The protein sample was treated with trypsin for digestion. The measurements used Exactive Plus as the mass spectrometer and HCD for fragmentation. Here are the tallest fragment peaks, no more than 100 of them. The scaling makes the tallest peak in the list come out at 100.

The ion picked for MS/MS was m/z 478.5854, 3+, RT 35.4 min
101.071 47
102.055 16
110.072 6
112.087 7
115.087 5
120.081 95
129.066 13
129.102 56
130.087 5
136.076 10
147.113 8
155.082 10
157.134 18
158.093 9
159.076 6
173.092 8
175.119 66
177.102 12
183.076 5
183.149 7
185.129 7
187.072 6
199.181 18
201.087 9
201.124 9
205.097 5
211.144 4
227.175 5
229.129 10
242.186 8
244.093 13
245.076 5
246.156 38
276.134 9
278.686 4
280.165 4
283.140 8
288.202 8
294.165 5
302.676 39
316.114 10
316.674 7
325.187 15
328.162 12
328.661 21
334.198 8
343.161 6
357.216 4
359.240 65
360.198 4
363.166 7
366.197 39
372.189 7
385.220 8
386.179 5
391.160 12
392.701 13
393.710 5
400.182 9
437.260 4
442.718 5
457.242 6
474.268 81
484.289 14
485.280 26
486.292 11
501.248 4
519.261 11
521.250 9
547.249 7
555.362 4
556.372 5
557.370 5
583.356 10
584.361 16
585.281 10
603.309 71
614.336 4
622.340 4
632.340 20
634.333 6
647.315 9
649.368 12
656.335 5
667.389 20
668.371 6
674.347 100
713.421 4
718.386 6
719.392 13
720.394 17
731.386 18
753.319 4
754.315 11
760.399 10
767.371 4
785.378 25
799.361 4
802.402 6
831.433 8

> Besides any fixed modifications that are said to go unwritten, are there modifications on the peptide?
No modifications to list.

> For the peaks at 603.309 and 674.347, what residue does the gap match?
A residue mass of 71.037, that of alanine (A), matches the observed gap of 71.038.

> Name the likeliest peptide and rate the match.
LKDAGFQAEDIAR
Est. probability: 0.98

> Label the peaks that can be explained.
- y6, 674.35
- imm(F), 120.08
- y4, 474.27
- y5, 603.31
- y1, 175.12
- y3, 359.24
- imm(Q), 101.07
- y2, 246.16
- y7-NH3, 785.38
- b6, 632.34
- int. IA-CO, 157.13
- imm(E), 102.06
- y7-H2O(2+), 392.70
- int. DAG, 244.09
- int. AG, 129.07
- int. DAGF, 391.16
- int. GF-CO, 177.10
- b7, 760.40
- y2-NH3, 229.13
- int. AED, 316.11
- y1-NH3, 158.09
- int. AE, 201.09
- int. FQ, 276.13
- int. AE-CO, 173.09
- b8, 831.43
- b2, 242.19
- int. IA, 185.13
- b7-NH3(2+), 372.19
- b6(2+), 316.67
- imm(R-NH3), 112.09
- y7, 802.40
- y4-NH3, 457.24
- int. DA, 187.07
- int. DA-CO, 159.08
- int. GF, 205.10
- y6-H2O, 656.34
- int. AE-H2O, 183.08
- int. ED, 245.08
- b3, 357.22

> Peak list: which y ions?
y1, y2, y3, y4, y5, y6 and y7.

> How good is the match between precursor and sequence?
The m/z should be 478.5843 in theory, so the error is +2.3 ppm.

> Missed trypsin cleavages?
The enzyme failed to cut after K2, giving a count of 1.